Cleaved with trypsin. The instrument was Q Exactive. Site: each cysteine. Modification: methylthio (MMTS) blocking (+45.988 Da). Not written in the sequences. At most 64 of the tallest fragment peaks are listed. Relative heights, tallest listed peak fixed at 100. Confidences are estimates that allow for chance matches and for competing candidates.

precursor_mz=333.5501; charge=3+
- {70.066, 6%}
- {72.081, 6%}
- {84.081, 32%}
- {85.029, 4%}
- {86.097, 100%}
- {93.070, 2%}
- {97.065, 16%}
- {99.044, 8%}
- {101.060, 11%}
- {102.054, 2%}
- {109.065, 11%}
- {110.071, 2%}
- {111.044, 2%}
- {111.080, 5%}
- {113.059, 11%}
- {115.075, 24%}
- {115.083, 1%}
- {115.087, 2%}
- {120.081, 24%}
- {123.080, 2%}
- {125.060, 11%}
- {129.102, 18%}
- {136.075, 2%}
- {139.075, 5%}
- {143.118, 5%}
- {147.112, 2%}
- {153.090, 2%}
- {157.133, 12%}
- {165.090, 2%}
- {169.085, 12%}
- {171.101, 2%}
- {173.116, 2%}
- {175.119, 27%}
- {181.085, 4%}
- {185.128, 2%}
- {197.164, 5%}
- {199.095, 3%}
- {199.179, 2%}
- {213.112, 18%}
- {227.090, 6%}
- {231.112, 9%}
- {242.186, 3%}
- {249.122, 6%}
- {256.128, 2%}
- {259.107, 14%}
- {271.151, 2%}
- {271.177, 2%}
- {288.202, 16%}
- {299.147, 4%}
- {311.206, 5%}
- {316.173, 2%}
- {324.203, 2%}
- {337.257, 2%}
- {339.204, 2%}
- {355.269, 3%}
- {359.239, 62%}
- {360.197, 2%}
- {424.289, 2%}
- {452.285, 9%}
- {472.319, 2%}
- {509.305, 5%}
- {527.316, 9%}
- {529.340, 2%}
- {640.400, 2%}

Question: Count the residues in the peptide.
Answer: 8 amino acid residues.

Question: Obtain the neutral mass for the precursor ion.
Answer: From (m/z − 1.00728) × 3 we get 997.628 Da.

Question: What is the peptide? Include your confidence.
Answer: KILNEIIR (high)

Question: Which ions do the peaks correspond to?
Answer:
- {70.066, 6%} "?"
- {72.081, 6%} "?"
- {84.081, 32%} "imm. K-NH3"
- {85.029, 4%} "?"
- {86.097, 100%} "imm. L/I"
- {93.070, 2%} "?"
- {97.065, 16%} "?"
- {99.044, 8%} "?"
- {101.060, 11%} "?"
- {102.054, 2%} "imm. E"
- {109.065, 11%} "?"
- {110.071, 2%} "?"
- {111.044, 2%} "?"
- {111.080, 5%} "?"
- {113.059, 11%} "?"
- {115.075, 24%} "?"
- {115.083, 1%} "?"
- {115.087, 2%} "?"
- {120.081, 24%} "?"
- {123.080, 2%} "?"
- {125.060, 11%} "?"
- {129.102, 18%} "?"
- {136.075, 2%} "?"
- {139.075, 5%} "?"
- {143.118, 5%} "?"
- {147.112, 2%} "?"
- {153.090, 2%} "?"
- {157.133, 12%} "?"
- {165.090, 2%} "?"
- {169.085, 12%} "?"
- {171.101, 2%} "?"
- {173.116, 2%} "?"
- {175.119, 27%} "y1"
- {181.085, 4%} "?"
- {185.128, 2%} "?"
- {197.164, 5%} "?"
- {199.095, 3%} "?"
- {199.179, 2%} "?"
- {213.112, 18%} "?"
- {227.090, 6%} "?"
- {231.112, 9%} "?"
- {242.186, 3%} "b2"
- {249.122, 6%} "?"
- {256.128, 2%} "?"
- {259.107, 14%} "?"
- {271.151, 2%} "?"
- {271.177, 2%} "y2-NH3"
- {288.202, 16%} "y2"
- {299.147, 4%} "?"
- {311.206, 5%} "?"
- {316.173, 2%} "?"
- {324.203, 2%} "?"
- {337.257, 2%} "b3-H2O"
- {339.204, 2%} "?"
- {355.269, 3%} "b3"
- {359.239, 62%} "?"
- {360.197, 2%} "?"
- {424.289, 2%} "?"
- {452.285, 9%} "b4-NH3"
- {472.319, 2%} "?"
- {509.305, 5%} "?"
- {527.316, 9%} "?"
- {529.340, 2%} "?"
- {640.400, 2%} "?"

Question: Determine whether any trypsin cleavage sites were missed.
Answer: After K1; 1 in total.